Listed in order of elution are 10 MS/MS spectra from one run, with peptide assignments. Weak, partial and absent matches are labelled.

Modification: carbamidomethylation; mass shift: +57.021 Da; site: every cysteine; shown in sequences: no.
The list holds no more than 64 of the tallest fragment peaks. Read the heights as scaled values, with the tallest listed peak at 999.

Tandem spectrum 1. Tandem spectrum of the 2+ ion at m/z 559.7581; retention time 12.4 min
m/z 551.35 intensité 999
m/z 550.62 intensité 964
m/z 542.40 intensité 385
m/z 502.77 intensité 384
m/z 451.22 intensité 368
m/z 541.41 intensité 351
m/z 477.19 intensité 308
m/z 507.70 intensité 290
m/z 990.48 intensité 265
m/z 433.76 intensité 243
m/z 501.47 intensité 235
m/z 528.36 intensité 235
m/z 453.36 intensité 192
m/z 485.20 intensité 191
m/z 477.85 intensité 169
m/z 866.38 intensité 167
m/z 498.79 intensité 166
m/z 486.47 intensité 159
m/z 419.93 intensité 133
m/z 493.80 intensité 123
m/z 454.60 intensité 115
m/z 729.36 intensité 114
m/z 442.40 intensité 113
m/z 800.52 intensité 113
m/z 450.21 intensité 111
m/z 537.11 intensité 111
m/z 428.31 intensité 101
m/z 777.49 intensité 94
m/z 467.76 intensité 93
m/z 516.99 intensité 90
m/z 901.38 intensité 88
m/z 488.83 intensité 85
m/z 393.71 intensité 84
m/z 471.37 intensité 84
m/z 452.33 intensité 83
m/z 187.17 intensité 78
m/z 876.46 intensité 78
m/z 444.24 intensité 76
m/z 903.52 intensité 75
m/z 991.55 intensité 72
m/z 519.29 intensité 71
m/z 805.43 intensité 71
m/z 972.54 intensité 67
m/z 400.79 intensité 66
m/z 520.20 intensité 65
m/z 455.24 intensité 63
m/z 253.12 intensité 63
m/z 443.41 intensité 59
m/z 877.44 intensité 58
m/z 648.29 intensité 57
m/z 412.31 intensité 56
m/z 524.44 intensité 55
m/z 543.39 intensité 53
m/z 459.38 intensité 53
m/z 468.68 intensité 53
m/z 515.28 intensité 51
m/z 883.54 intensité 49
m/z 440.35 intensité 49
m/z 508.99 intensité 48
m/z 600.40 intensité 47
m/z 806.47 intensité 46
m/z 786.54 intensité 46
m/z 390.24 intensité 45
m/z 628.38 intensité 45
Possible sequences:
* KNVEEEHSF 0.99
Chemical formula: C48H71N13O18 | Backbone bonds with an ion: 8 of 8 | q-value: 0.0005 | From protein: Uncharacterized protein YycD (yycD, P37480) | Neutral mass: 1117.502 Da
Ion assignments: 550.62 is parent-18^2, 477.19 is b8^2, 990.48 is y8, 433.76 is b7^2, 453.36 is b4-18, 866.38 is b7, 729.36 is b6, 777.49 is y6, 471.37 is b4, 876.46 is y7, 991.55 is y8+i, 519.29 is y4, 972.54 is y8-18, 253.12 is y2, 648.29 is y5, 600.40 is b5, 390.24 is y3

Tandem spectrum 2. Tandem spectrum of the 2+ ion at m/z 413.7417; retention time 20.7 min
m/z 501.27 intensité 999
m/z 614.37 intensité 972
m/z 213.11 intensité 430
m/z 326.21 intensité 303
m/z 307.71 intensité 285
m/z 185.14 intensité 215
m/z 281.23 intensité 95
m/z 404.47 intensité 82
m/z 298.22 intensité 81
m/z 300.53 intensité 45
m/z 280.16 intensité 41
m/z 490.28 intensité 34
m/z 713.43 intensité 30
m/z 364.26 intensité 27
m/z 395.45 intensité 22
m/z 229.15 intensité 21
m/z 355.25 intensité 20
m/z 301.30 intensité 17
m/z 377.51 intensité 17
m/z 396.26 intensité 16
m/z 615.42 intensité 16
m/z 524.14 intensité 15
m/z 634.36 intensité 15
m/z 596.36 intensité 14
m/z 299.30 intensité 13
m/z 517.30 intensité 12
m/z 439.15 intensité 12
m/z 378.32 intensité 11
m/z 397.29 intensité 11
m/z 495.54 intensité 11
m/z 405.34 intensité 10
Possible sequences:
* IVIPNDR 0.99
Chemical formula: C36H63N11O11 | Backbone bonds with an ion: 3 of 6 | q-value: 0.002 | From protein: Cell division protein FtsZ (ftsZ, P17865) | Neutral mass: 825.469 Da
Ion assignments: 501.27 is y4, 614.37 is y5, 213.11 is b2, 326.21 is b3, 307.71 is y5^2, 185.14 is a2, 404.47 is parent-18^2, 298.22 is a3, 713.43 is y6, 395.45 is a4, 615.42 is y5+i

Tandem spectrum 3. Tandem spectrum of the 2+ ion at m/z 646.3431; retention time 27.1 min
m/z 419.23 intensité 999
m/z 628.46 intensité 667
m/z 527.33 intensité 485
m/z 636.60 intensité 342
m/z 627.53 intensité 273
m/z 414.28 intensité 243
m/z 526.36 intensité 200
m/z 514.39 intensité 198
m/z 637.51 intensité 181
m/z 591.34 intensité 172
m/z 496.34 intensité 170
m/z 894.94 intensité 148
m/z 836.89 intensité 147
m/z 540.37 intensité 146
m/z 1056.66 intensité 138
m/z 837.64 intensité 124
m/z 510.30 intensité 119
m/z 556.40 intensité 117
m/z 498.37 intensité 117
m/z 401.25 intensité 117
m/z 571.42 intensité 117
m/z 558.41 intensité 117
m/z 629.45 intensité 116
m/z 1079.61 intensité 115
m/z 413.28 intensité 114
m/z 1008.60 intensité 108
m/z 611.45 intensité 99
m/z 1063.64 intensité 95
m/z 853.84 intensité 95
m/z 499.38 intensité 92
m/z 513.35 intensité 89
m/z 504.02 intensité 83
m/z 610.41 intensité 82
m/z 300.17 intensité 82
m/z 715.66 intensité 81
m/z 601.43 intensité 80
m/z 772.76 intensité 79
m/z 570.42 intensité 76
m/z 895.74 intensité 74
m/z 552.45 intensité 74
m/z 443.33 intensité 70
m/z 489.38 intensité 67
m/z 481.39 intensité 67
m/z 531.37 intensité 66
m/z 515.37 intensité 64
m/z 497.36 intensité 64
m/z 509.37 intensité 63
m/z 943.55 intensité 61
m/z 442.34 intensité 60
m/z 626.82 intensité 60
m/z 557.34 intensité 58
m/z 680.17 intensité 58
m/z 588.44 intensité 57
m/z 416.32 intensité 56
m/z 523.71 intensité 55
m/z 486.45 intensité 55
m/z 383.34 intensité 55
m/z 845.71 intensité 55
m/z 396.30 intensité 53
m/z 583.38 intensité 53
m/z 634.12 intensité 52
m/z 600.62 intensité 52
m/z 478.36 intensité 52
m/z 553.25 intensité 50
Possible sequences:
* IVAAKQGQFLGC 0.90
Chemical formula: C57H94N16O16S | Backbone bonds with an ion: 6 of 11 | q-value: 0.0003 | From protein: Pyridoxal 5'-phosphate synthase subunit PdxT (pdxT, P37528) | Neutral mass: 1290.672 Da
Ion assignments: 496.34 is y4, 540.37 is y10^2, 1056.66 is b10, 1079.61 is y10, 1008.60 is y9, 611.45 is b6, 497.36 is y4+i, 943.55 is b9, 478.36 is y4-18

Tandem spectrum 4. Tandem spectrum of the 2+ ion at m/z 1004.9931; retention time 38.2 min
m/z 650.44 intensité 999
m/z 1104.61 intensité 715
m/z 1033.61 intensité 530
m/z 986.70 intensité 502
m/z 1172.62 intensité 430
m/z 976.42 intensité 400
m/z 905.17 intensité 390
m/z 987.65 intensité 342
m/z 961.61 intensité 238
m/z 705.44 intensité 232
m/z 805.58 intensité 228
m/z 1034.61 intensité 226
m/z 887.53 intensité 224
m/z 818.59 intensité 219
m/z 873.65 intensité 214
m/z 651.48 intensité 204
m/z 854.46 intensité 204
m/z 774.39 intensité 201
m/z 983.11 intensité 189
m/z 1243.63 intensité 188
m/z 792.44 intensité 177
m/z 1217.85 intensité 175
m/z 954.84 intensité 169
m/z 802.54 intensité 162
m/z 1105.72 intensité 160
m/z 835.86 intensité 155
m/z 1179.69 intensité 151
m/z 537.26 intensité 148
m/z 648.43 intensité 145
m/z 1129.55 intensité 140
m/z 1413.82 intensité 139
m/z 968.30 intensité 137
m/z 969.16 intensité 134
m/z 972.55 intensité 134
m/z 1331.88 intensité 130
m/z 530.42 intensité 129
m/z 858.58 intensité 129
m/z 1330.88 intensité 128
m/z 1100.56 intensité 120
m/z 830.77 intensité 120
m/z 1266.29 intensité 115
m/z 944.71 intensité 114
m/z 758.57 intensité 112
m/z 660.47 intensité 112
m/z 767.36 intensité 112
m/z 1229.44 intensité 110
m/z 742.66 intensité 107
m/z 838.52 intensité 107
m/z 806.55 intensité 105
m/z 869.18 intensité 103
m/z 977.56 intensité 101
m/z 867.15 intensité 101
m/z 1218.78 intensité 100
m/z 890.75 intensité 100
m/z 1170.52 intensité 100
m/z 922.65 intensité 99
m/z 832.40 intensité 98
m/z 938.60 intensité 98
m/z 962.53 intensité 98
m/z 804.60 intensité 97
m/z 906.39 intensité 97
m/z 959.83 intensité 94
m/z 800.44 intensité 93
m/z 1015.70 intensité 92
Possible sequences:
* TVAYEDLLAGGGMAGAKEAGK 0.85
* other 0.15
Chemical formula: C86H141N23O30S | Backbone bonds with an ion: 6 of 20 | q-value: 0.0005 | From protein: Ribosome-binding ATPase YchF (ychF, P37518) | Neutral mass: 2007.972 Da
Ion assignments: 1104.61 is y13, 1033.61 is y12, 976.42 is y11 or b9, 905.17 is y19^2, 1034.61 is y12+i, 887.53 is b8-18, 774.39 is b7-18, 792.44 is b7, 1217.85 is y14, 1105.72 is y13+i, 1129.55 is b12-18, 1330.88 is y15, 660.47 is y7, 1218.78 is y14+i

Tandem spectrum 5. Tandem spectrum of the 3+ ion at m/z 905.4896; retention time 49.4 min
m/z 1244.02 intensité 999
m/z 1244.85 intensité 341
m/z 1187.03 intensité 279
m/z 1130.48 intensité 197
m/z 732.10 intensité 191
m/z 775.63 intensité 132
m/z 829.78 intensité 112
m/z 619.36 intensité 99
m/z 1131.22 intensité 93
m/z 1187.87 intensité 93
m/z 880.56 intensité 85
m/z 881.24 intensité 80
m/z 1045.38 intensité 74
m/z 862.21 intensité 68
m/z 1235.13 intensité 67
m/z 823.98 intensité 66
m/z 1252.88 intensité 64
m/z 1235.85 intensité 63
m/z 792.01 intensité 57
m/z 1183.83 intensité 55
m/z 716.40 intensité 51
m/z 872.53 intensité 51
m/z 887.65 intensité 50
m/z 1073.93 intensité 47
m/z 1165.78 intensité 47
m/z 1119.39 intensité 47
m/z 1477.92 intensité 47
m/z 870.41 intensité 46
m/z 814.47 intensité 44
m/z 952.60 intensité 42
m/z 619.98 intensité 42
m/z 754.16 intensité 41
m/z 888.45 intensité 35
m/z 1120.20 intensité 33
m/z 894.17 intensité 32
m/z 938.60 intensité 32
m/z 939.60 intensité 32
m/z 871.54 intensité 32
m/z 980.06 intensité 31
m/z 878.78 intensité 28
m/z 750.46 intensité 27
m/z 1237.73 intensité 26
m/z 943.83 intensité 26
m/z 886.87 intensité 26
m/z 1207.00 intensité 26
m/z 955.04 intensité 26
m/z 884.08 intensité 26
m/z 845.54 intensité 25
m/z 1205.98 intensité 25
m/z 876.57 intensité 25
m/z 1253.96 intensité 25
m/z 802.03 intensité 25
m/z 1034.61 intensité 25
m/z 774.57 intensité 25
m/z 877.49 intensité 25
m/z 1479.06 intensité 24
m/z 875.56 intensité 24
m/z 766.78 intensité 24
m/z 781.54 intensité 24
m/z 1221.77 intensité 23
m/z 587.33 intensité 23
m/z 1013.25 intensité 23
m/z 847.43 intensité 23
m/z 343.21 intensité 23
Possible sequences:
* KLEELGVHAIM(ox)PGASPIGSGQGILNPL 0.90
Chemical formula: C120H200N32O37S | Backbone bonds with an ion: 7 of 26 | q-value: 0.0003 | From protein: Thiazole synthase (thiG, O31618) | Neutral mass: 2713.447 Da
Ion assignments: 1244.02 is b25^2, 1187.03 is b24^2, 1130.48 is b23^2, 732.10 is b14^2, 775.63 is b15^2, 829.78 is b25^3, 619.36 is b11^2, 880.56 is b17^2 or y9-18, 1252.88 is y13, 1165.78 is y12, 1477.92 is y16, 952.60 is b19^2, 1237.73 is b11, 1253.96 is y13+i, 1479.06 is y16+i

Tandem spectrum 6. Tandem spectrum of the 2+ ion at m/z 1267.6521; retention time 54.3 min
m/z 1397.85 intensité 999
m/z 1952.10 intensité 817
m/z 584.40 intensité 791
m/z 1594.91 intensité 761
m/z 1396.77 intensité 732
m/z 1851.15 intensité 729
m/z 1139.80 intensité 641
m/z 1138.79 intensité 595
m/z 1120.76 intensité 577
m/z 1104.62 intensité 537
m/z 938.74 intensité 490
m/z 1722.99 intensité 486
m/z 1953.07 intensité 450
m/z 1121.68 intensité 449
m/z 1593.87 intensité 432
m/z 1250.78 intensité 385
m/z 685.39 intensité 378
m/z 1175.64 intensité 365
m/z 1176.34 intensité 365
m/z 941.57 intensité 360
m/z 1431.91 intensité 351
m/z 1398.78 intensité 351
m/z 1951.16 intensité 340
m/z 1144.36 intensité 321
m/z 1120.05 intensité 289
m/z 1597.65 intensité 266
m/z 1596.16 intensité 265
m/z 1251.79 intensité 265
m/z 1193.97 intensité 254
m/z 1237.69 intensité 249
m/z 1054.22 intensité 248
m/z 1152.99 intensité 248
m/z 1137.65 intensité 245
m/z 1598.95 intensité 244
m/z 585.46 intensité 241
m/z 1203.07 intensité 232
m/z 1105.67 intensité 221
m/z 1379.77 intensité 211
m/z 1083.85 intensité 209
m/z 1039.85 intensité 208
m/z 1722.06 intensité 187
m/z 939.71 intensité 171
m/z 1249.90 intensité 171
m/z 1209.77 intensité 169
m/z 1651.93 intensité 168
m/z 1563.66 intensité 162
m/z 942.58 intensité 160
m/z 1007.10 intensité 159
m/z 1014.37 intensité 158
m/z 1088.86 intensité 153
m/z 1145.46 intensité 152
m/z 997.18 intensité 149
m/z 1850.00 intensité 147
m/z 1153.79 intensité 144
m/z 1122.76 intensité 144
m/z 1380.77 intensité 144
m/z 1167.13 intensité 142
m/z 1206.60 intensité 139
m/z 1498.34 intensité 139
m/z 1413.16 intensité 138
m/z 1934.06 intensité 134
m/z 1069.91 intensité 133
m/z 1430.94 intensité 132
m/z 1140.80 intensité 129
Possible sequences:
* ANPSLLDKVTVEYYGAQTPLNQL 0.90
Chemical formula: C114H180N28O37 | Backbone bonds with an ion: 7 of 22 | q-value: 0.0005 | From protein: Ribosome-recycling factor (frr, P81101) | Neutral mass: 2533.290 Da
Ion assignments: 584.40 is y5, 1396.77 is y12, 1138.79 is b11, 1104.62 is y10, 938.74 is b9, 1593.87 is b14, 685.39 is y6, 941.57 is y9, 1951.16 is b18, 585.46 is y5+i, 1105.67 is y10+i, 1379.77 is y12-17, 1722.06 is b16, 939.71 is b9+i, 942.58 is y9+i, 1850.00 is b17, 1380.77 is y12-17+i, 1934.06 is b18-17, 1430.94 is b13

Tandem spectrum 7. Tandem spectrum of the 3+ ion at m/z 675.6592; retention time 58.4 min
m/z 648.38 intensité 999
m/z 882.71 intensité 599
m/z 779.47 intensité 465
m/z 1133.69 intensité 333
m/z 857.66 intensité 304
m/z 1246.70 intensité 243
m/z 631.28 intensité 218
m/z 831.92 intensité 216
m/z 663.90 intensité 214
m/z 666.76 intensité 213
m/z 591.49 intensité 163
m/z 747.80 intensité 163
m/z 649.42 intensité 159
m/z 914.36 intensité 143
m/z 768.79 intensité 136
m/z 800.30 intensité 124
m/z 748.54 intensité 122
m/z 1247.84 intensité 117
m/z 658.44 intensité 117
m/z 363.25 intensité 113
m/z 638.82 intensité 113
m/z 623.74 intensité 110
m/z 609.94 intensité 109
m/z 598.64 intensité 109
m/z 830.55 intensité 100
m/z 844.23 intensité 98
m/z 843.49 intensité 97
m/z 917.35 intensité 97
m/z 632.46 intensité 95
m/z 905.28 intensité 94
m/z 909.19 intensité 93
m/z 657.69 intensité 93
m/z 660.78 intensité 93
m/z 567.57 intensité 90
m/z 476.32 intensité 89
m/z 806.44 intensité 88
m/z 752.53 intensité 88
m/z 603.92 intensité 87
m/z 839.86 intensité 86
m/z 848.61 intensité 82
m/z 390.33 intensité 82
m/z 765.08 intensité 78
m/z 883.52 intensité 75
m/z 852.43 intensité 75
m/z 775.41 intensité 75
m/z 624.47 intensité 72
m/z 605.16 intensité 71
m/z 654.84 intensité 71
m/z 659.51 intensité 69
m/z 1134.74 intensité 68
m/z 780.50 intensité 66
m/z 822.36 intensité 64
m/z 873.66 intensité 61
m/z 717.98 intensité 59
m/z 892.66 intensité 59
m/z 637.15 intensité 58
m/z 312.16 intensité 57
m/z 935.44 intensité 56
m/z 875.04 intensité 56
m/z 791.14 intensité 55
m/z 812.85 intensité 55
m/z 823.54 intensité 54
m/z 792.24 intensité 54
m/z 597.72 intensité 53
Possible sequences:
* VVIPEEYMGDIMGDITSR 0.99
Chemical formula: C87H141N21O30S2 | Backbone bonds with an ion: 10 of 17 | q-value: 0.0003 | From protein: Elongation factor G (fusA, P80868) | Neutral mass: 2023.956 Da
Ion assignments: 648.38 is y6, 882.71 is b16^2, 779.47 is y7, 1133.69 is b10, 857.66 is y15^2, 1246.70 is b11, 831.92 is b15^2, 591.49 is y5, 914.36 is y16^2, 1247.84 is b11+i, 363.25 is y3, 598.64 is y11^2, 830.55 is b7, 567.57 is b10^2, 476.32 is y4, 848.61 is y15-18^2, 390.33 is y7^2, 775.41 is b14^2, 1134.74 is b10+i, 780.50 is y7+i, 873.66 is b16-18^2, 717.98 is b13^2, 892.66 is y8

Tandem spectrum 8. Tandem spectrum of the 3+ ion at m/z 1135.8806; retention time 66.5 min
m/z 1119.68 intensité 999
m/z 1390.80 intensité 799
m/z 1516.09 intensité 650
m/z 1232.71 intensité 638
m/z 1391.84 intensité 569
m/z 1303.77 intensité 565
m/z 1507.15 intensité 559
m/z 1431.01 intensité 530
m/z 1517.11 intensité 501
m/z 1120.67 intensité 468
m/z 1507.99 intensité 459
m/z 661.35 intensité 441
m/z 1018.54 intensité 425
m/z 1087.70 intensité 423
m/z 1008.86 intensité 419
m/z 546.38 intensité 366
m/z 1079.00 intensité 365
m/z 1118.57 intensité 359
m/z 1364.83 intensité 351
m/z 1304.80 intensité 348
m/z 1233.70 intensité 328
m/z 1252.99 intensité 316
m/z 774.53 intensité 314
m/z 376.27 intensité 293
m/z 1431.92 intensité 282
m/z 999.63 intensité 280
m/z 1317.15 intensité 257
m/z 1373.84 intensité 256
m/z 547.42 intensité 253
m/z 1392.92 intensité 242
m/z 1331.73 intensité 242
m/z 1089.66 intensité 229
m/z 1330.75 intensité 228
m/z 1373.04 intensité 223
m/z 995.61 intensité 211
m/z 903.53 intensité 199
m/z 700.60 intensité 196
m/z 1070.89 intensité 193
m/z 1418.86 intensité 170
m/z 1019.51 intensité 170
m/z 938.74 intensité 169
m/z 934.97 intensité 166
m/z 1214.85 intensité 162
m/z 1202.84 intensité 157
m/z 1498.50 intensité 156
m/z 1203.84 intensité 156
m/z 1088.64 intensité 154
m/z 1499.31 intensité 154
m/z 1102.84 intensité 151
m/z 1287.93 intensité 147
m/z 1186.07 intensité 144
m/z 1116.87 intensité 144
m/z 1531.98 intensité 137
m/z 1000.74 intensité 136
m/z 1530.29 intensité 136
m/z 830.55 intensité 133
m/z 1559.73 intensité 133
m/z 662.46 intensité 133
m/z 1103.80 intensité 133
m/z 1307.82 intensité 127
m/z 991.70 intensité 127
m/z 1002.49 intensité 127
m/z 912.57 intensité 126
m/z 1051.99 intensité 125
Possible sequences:
* GNTGTQDKATDLQSIQDEISALTDEIDGISNR 0.90
Chemical formula: C138H229N41O59 | Backbone bonds with an ion: 15 of 31 | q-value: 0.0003 | From protein: Flagellin (hag, P02968) | Neutral mass: 3404.620 Da
Ion assignments: 1119.68 is y10, 1390.80 is y13, 1516.09 is b29^2, 1232.71 is y11, 1391.84 is y13+i, 1303.77 is y12, 1431.01 is b27^2, 1120.67 is y10+i, 661.35 is y6, 1018.54 is y9, 1087.70 is b21^2, 1008.86 is b19^2, 546.38 is y5, 1304.80 is y12+i, 1233.70 is y11+i, 774.53 is y7, 376.27 is y3, 999.63 is b19-18^2, 1089.66 is b11, 1330.75 is b13, 903.53 is y8, 1019.51 is y9+i, 938.74 is y17^2, 1102.84 is y20^2, 1559.73 is b30^2, 662.46 is y6+i, 1307.82 is b25-18^2, 1051.99 is b20^2

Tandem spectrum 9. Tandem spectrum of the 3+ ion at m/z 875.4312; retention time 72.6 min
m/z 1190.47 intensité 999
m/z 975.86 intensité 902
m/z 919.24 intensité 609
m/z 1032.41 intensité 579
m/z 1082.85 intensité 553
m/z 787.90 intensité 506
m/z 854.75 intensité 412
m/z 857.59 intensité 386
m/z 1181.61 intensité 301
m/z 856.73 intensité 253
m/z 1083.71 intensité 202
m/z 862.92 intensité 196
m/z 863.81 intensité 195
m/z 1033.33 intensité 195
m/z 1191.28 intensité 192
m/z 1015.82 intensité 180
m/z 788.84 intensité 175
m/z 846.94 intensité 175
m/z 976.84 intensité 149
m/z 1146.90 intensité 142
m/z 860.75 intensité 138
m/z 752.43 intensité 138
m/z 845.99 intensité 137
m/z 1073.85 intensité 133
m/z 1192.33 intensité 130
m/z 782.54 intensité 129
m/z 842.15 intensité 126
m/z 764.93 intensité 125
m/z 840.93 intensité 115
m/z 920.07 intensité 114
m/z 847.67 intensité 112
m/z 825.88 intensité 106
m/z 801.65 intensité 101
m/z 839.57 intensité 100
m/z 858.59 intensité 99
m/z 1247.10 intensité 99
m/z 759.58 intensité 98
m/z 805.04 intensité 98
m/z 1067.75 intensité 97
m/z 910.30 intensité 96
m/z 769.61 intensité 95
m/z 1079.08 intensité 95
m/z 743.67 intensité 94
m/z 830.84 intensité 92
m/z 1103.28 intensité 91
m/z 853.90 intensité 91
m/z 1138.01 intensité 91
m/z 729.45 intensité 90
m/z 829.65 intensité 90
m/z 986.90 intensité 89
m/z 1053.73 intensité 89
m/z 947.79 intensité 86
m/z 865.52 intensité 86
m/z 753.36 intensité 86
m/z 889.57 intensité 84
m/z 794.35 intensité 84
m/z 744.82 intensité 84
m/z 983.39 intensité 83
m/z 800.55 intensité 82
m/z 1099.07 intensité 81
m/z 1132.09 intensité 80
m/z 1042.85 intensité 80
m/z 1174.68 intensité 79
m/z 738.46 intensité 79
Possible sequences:
* MLSQTLLEMTEQ(deam)MIEVAEKGADR 0.75
* MLSQTLLEMTEQMIEVAEKGADR with an M+1 precursor 0.10
* other 0.15
From protein: Uncharacterized protein YppE (yppE, P50833) | Neutral mass: 2623.272 Da
Ion assignments (first sequence): 1190.47 is y21^2, 975.86 is y17^2 or b17^2, 919.24 is y16^2, 1032.41 is y18^2, 1082.85 is y19^2, 854.75 is y15^2, 1247.10 is y22^2

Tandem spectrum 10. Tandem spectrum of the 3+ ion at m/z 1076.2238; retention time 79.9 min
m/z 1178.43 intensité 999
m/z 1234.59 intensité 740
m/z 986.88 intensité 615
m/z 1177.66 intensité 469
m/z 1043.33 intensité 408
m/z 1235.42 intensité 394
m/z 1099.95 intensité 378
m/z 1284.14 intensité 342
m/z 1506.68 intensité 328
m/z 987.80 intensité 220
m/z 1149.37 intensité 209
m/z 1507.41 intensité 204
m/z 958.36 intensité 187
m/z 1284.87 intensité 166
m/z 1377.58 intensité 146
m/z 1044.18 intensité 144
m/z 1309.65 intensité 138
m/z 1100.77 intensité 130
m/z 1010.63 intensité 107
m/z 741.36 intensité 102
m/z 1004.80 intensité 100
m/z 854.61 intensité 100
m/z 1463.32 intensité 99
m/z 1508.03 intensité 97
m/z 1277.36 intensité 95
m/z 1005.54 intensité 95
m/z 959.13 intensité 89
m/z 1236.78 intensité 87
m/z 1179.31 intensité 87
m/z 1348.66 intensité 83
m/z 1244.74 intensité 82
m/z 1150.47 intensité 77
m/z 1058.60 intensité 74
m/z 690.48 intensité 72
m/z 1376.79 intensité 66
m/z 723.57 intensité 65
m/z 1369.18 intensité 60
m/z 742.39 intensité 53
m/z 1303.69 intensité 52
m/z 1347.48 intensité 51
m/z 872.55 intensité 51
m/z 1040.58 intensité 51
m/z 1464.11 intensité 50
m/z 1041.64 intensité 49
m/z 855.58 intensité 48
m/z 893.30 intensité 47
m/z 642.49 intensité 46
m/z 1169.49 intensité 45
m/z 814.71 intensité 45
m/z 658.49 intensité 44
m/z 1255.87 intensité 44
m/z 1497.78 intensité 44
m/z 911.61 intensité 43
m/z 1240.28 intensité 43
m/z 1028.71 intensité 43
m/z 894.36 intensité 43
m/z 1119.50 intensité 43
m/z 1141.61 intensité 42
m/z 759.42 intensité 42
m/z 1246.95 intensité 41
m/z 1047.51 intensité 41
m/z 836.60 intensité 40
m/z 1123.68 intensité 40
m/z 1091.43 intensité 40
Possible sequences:
* TISGDGEVIGVLIGENVQ(deam)SIAQELIHYGADK 0.35
* TISGDGEVIGVLIGEN(deam)VQSIAQELIHYGADK 0.30
* TISGDGEVIGVLIGENVQSIAQ(deam)ELIHYGADK 0.25
The site of the modification is ambiguous.
From protein: Electron transfer flavoprotein subunit alpha (etfA, P94551) | Neutral mass: 3225.650 Da
Ion assignments (first sequence): 1178.43 is y22^2, 1234.59 is y23^2, 986.88 is y18^2, 1043.33 is y19^2, 1099.95 is y20^2, 1284.14 is y24^2, 1506.68 is y29^2, 1149.37 is y21^2, 958.36 is y17^2, 1377.58 is y26^2, 1010.63 is b11-18, 741.36 is b8-18, 1463.32 is y28^2, 1236.78 is b13-18, 1348.66 is y25^2, 1244.74 is y11, 742.39 is b8-18+i, 872.55 is b9, 1141.61 is b12, 759.42 is b8, 1123.68 is b12-18

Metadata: Sample source (organism): Bacillus subtilis subsp. subtilis str. 168. Conditions of this sample: strain: 168 trp+; material: cells (intracellular proteins); extract: Arg-C digest; method: LTQ Orbitrap Elite, CID. Fragmentation | CID. Expect fragment mass errors of up to 0.5 m/z.